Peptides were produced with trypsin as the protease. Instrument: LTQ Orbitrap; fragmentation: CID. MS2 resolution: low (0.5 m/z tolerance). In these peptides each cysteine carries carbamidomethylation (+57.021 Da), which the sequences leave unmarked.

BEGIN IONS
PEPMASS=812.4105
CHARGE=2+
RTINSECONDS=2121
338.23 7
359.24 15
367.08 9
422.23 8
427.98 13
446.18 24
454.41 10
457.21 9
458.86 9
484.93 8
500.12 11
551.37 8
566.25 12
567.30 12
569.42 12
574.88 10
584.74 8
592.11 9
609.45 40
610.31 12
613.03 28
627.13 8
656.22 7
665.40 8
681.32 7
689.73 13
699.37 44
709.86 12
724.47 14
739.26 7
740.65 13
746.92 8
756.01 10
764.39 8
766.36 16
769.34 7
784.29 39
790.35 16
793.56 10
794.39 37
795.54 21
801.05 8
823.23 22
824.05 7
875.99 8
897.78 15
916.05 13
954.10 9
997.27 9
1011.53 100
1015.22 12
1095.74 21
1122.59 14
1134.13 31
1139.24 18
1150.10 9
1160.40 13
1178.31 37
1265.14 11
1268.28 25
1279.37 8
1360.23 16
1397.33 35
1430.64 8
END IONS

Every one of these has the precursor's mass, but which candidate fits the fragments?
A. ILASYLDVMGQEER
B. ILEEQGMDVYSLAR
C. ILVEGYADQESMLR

Pick B, ILEEQGMDVYSLAR. Tally of matched b and y ions: 3 for A, 18 for B and 3 for C.

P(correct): 99%
Fragment assignments: 338.23 b3-H2O, 359.24 y3, 427.98 y4-H2O, 446.18 y4, 484.93 b4, 592.11 y5-NH3, 609.45 y5, 610.31 y5 isotope, 613.03 b5, 699.37 y12++, 801.05 b7, 823.23 y7, 824.05 y7 isotope, 916.05 b8, 954.10 y8, 997.27 b9-H2O, 1011.53 y9, 1015.22 b9, 1139.24 y10, 1160.40 b10-H2O, 1178.31 b10, 1268.28 y11, 1397.33 y12